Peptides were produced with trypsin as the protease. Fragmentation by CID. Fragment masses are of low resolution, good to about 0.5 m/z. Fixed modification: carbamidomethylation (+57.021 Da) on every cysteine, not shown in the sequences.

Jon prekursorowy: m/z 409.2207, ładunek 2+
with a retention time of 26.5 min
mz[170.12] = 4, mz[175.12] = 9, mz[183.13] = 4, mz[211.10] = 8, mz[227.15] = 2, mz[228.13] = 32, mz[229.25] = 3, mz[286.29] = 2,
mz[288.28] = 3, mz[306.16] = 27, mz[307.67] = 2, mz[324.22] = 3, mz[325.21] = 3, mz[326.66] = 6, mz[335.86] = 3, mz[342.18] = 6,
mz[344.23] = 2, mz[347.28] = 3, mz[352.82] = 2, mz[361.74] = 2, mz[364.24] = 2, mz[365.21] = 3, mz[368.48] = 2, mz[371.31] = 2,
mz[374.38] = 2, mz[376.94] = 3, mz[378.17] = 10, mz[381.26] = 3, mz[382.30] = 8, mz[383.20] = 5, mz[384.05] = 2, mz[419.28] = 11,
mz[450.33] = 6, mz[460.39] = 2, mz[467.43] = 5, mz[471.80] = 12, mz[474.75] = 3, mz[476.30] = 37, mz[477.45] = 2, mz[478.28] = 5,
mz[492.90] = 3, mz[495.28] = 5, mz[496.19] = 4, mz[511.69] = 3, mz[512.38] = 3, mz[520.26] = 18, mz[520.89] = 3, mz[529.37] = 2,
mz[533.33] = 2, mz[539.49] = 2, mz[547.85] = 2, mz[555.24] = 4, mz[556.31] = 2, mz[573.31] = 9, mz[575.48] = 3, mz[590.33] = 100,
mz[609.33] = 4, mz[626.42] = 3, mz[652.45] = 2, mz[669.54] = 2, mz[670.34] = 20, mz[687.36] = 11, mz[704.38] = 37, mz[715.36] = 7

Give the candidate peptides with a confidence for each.
INNGIMR 0.99

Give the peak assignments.
175.12 y1 | 211.10 b2-NH3 | 228.13 b2 | 306.16 y2 | 324.22 b3-H2O | 325.21 b3-NH3 | 342.18 b3 | 381.26 b4-H2O | 419.28 y3 | 476.30 y4 | 477.45 y4 iso1 | 495.28 b5-NH3 | 512.38 b5 | 573.31 y5-NH3 | 590.33 y5 | 687.36 y6-NH3 | 704.38 y6

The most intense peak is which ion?
The peak at m/z 590.33 is the ion y5, which here means the last 5 residues (NGIMR), charge 1+.